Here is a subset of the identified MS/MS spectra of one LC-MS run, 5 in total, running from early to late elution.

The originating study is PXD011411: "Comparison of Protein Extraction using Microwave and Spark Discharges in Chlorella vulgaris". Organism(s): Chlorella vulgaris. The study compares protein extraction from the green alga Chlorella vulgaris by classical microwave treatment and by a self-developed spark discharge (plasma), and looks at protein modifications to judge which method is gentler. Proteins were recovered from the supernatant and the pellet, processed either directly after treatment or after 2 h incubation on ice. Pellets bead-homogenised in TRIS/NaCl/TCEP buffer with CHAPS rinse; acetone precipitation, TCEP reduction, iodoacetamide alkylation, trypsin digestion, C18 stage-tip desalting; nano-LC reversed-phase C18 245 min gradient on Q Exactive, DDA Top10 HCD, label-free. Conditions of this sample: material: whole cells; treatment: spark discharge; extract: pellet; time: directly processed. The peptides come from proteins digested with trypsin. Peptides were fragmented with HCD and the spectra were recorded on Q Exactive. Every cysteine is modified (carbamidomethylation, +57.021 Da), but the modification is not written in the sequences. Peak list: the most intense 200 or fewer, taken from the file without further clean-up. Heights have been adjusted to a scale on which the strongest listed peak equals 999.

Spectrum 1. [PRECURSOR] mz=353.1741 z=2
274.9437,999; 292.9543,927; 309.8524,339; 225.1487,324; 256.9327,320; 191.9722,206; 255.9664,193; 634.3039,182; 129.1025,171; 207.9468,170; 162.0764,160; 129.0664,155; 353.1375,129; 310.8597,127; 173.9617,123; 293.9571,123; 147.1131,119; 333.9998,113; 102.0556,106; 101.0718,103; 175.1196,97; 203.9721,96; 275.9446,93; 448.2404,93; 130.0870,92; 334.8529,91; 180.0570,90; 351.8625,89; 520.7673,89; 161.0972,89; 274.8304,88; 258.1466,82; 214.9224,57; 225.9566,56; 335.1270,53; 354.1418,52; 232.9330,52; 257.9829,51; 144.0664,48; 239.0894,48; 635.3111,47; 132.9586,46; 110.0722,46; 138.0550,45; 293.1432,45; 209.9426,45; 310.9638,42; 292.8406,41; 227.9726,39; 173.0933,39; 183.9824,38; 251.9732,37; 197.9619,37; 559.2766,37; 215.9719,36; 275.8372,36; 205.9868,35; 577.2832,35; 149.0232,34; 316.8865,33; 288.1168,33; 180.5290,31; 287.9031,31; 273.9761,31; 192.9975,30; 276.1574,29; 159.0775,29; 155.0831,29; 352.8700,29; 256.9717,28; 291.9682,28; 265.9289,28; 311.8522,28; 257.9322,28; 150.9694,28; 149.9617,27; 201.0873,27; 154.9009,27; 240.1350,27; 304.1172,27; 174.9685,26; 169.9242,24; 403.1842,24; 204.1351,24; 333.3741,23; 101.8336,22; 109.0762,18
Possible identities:
1. AGETAEK (90%)
Assignments: 634.3039 [y6] | 129.1025 [y1-H2O] | 129.0664 [b2] | 147.1131 [y1] | 102.0556 [immonium E] | 101.0718 [a2] | 448.2404 [y4] | 130.0870 [y1-NH3] | 258.1466 [y2-H2O] | 635.3111 [y6 isotope] | 559.2766 [y5-H2O] | 577.2832 [y5] | 276.1574 [y2]

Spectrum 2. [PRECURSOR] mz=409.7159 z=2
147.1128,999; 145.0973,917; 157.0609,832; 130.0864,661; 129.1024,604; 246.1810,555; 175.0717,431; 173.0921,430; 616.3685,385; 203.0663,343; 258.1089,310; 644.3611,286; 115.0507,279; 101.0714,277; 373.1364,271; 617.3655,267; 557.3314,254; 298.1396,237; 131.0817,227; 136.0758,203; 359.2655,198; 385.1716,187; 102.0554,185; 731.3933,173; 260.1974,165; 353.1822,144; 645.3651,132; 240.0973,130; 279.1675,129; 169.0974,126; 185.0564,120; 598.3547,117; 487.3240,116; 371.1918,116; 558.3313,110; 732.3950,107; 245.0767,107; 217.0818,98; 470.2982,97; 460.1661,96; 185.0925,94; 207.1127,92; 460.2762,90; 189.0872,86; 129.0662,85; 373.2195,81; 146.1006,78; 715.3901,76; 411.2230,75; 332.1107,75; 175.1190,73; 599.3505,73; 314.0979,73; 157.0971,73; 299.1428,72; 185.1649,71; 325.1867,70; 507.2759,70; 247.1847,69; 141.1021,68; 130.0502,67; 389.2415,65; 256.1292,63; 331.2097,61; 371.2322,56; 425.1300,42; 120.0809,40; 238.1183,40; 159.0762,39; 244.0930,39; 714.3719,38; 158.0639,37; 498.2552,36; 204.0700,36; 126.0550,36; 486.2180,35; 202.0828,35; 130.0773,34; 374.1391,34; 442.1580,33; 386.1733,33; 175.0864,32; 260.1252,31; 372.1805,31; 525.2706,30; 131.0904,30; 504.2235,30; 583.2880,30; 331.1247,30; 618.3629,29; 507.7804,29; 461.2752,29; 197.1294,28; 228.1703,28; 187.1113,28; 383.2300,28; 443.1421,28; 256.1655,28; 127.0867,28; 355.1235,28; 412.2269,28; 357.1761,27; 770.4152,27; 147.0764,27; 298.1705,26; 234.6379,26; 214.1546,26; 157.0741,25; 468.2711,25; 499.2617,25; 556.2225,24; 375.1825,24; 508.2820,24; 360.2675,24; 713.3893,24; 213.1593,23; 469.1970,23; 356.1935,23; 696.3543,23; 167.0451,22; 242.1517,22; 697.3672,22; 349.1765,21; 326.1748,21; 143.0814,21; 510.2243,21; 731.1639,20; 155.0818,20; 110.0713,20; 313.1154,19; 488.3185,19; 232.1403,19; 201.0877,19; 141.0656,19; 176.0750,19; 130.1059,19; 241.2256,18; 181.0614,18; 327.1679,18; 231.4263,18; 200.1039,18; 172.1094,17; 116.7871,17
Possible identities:
1. SDEQIVK (99%)
Assignments: 147.1128 [y1] | 130.0864 [y1-NH3] | 129.1024 [y1-H2O] | 246.1810 [y2] | 175.0717 [a2] | 616.3685 [y5] | 203.0663 [b2] | 101.0714 [immonium Q] | 373.1364 [DEQ internal] | 359.2655 [y3] | 102.0554 [immonium E] | 731.3933 [y6] | 353.1822 [EQI-H2O internal] | 185.0564 [b2-H2O] | 598.3547 [y5-H2O] | 487.3240 [y4] | 371.1918 [EQI internal] | 732.3950 [y6 isotope] | 470.2982 [y4-NH3] | 460.1661 [b4] | 332.1107 [b3] | 314.0979 [b3-H2O] | 247.1847 [y2 isotope] | 714.3719 [y6-NH3] | 204.0700 [b2 isotope] | 486.2180 [DEQI internal] | 374.1391 [DEQ internal isotope] | 442.1580 [b4-H2O] | 131.0904 [y1-NH3 isotope] | 228.1703 [y2-H2O] | 443.1421 [b4-NH3] | 355.1235 [DEQ-H2O internal] | 556.2225 [b5-NH3] | 360.2675 [y3 isotope] | 713.3893 [y6-H2O] | 176.0750 [a2 isotope]
Likely interfering peptide: TASPAEIK, charge 2, m/z 408.73; its peaks: 173.0921 [b2] | 260.1252 [b3] | 260.1974 [y2] | 357.1761 [b4] | 389.2415 [y3] | 460.2762 [y4] | 557.3314 [y5] | 644.3611 [y6]

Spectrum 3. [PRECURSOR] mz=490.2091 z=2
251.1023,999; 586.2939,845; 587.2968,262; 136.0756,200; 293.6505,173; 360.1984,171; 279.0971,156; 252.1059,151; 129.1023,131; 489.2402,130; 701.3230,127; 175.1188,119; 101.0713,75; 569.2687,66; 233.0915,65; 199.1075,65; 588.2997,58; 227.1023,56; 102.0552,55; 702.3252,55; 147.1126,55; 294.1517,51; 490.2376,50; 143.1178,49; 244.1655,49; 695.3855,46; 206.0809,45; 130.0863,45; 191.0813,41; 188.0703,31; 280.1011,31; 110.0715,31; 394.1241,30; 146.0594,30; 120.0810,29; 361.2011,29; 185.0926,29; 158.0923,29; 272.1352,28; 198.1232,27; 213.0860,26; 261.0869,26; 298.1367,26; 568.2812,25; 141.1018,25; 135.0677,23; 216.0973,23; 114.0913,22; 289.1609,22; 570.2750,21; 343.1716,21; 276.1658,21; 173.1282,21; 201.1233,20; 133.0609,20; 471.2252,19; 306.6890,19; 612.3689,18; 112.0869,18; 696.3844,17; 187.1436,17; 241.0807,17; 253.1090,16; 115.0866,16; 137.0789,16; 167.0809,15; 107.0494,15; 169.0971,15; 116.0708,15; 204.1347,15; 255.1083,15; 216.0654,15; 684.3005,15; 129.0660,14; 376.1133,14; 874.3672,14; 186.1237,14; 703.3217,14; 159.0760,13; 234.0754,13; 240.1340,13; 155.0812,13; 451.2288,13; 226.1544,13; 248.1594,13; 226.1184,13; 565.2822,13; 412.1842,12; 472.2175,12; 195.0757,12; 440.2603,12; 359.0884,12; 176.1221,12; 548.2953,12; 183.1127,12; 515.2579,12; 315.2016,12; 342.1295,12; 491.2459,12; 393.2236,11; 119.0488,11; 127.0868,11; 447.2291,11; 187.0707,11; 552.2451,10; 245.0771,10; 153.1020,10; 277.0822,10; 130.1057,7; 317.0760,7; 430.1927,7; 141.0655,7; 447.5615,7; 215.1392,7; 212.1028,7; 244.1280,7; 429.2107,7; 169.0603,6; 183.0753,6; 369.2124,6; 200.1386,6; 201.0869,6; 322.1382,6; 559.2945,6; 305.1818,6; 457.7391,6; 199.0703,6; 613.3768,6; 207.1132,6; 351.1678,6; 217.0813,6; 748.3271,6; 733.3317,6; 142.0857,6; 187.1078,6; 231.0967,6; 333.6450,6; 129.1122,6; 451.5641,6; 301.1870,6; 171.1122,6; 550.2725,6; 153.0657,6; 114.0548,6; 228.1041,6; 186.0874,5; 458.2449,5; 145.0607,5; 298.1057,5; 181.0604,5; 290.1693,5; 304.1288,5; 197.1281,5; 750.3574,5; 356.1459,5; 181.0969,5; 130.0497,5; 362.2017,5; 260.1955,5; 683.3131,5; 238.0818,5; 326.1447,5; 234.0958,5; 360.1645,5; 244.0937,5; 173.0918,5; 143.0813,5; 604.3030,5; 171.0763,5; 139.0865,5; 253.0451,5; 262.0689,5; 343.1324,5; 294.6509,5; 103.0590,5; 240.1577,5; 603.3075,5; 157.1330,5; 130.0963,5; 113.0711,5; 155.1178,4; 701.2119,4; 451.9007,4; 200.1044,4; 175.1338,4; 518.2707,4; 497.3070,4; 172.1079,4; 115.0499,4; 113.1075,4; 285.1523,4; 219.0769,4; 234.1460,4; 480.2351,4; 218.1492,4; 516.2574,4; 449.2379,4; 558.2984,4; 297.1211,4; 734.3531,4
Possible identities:
1. DYDPEANR (95%)
Assignments: 251.1023 [a2] | 586.2939 [y5] | 587.2968 [y5 isotope] | 136.0756 [immonium Y] | 293.6505 [y5++] | 360.1984 [y3] | 279.0971 [b2] | 252.1059 [a2 isotope] | 701.3230 [y6] | 175.1188 [y1] | 569.2687 [y5-NH3] | 199.1075 [PE-CO internal] | 588.2997 [y5 2nd isotope] | 227.1023 [PE internal] | 102.0552 [immonium E] | 702.3252 [y6 isotope] | 294.1517 [y5++ isotope] | 280.1011 [b2 isotope] | 394.1241 [b3] | 361.2011 [y3 isotope] | 185.0926 [DP-CO internal] | 158.0923 [y1-NH3] | 272.1352 [y2-NH3] | 213.0860 [DP internal] | 261.0869 [b2-H2O] | 298.1367 [PEA internal] | 568.2812 [y5-H2O] | 289.1609 [y2] | 570.2750 [y5-NH3 isotope] | 343.1716 [y3-NH3] | 112.0869 [immonium R-NH3] | 253.1090 [a2 2nd isotope] | 137.0789 [immonium Y isotope] | 684.3005 [y6-NH3] | 376.1133 [b3-H2O] | 412.1842 [PEAN internal] | 472.2175 [y4-NH3] | 176.1221 [y1 isotope] | 342.1295 [DPE internal] | 183.0753 [EA-H2O internal] | 201.0869 [EA internal] | 351.1678 [y6++] | 129.1122 [immonium R] | 228.1041 [PE internal isotope] | 186.0874 [AN internal] | 362.2017 [y3 2nd isotope] | 683.3131 [y6-H2O] | 173.0918 [EA-CO internal] | 343.1324 [DPE internal isotope] | 294.6509 [y5++ 2nd isotope] | 103.0590 [immonium E isotope]

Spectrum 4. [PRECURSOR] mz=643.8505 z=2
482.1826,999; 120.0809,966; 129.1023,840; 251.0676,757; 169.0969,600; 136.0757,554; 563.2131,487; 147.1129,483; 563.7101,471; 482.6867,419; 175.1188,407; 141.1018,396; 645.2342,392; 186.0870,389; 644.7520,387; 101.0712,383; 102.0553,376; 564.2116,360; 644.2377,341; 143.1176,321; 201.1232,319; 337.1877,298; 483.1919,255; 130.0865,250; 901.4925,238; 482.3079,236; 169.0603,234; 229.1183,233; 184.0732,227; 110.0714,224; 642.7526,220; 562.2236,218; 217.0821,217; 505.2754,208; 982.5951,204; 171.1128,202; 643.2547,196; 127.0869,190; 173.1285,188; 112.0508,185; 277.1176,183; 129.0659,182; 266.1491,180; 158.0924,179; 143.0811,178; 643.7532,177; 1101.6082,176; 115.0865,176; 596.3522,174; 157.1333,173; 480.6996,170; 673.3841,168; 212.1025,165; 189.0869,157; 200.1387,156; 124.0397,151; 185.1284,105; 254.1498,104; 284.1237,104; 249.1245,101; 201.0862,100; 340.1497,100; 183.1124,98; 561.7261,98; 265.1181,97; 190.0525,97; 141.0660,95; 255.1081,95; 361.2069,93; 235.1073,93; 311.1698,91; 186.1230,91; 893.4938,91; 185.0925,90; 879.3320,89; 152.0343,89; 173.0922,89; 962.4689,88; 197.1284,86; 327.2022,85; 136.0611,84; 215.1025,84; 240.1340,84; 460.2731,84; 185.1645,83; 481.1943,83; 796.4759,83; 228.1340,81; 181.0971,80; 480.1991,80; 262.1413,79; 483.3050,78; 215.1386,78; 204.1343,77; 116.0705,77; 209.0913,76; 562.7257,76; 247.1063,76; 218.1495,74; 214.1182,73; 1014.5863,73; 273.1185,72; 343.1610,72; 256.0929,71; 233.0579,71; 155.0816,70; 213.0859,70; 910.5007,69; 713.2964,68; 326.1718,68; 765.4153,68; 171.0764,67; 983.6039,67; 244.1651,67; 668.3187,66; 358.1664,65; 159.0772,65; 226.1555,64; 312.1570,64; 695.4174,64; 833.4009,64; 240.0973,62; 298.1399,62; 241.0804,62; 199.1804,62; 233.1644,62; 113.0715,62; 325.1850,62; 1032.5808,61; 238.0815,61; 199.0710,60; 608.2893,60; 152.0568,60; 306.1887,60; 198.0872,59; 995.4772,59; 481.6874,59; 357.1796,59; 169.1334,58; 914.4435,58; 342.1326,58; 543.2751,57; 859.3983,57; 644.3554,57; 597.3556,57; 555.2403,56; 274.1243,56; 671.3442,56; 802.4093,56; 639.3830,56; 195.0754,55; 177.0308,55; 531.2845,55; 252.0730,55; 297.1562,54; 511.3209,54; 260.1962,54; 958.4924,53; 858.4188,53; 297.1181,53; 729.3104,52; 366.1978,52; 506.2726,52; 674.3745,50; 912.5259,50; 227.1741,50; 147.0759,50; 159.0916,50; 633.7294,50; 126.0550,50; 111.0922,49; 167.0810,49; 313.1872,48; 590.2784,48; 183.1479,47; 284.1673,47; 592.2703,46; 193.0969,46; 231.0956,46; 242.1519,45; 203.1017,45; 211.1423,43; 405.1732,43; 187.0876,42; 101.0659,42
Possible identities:
1. GQSIDINVVVDK (90%)
Assignments: 129.1023 [y1-H2O] | 147.1129 [y1] | 186.0870 [b2] | 101.0712 [immonium Q] | 130.0865 [y1-NH3] | 901.4925 [y8] | 169.0603 [b2-NH3] | 158.0924 [a2] | 1101.6082 [y10] | 673.3841 [y6] | 255.1081 [b3-H2O] | 361.2069 [y3] | 460.2731 [y4] | 262.1413 [y2] | 1014.5863 [y9] | 273.1185 [b3] | 256.0929 [b3-NH3]

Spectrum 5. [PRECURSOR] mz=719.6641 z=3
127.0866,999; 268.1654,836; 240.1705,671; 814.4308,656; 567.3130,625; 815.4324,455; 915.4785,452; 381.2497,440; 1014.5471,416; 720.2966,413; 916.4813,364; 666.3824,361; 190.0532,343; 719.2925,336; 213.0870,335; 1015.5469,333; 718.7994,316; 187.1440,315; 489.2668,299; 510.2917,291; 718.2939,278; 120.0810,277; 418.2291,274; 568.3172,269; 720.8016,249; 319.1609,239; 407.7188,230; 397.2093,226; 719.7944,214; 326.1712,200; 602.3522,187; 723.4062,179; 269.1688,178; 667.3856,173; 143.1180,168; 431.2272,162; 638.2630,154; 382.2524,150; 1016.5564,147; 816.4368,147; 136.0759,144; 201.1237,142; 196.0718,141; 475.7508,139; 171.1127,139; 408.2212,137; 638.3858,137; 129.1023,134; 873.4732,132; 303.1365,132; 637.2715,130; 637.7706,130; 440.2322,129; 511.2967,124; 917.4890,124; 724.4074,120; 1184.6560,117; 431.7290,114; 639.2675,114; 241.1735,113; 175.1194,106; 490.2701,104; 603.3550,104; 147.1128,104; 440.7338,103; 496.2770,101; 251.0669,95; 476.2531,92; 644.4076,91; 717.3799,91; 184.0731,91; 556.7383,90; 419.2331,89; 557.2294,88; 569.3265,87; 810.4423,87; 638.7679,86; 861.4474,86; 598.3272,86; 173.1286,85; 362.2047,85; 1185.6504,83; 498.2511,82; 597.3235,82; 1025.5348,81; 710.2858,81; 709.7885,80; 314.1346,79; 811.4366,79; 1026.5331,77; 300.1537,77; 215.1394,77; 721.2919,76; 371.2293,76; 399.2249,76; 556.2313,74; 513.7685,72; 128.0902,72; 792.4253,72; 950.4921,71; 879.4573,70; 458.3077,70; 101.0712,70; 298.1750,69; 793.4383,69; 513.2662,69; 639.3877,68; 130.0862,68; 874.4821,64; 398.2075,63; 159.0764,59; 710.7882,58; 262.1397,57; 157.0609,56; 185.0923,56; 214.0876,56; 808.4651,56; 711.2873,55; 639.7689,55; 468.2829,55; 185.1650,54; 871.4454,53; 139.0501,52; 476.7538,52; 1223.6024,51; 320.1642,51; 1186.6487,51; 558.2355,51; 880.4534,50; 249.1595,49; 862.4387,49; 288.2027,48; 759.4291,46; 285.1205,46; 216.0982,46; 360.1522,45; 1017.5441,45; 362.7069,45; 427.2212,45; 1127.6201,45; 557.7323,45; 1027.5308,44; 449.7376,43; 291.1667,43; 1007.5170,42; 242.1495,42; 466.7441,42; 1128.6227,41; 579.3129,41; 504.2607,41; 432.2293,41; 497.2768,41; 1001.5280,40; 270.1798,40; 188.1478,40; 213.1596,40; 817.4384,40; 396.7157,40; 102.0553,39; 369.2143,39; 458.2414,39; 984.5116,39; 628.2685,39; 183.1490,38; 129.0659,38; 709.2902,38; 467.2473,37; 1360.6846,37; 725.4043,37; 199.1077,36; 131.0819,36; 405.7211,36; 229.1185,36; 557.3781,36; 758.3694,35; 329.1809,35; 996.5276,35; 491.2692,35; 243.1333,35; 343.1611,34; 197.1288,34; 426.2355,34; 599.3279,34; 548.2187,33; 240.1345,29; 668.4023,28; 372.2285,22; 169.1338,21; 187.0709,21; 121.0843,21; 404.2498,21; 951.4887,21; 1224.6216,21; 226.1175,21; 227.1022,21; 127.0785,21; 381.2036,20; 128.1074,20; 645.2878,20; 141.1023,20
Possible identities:
1. [+42.0106]-M[+15.9949]LYSDEPDFQNDSVAVLR (90%)
Assignments: 190.0532 [b1] | 120.0810 [immonium F] | 136.0759 [immonium Y] | 873.4732 [y8] | 303.1365 [b2] | 175.1194 [y1] | 644.4076 [y6] | 458.3077 [y4] | 101.0712 [immonium Q] | 874.4821 [y8 isotope] | 288.2027 [y2] | 759.4291 [y7] | 1001.5280 [y9] | 102.0553 [immonium E] | 984.5116 [y9-NH3] | 1360.6846 [y12] | 557.3781 [y5] | 121.0843 [immonium F isotope]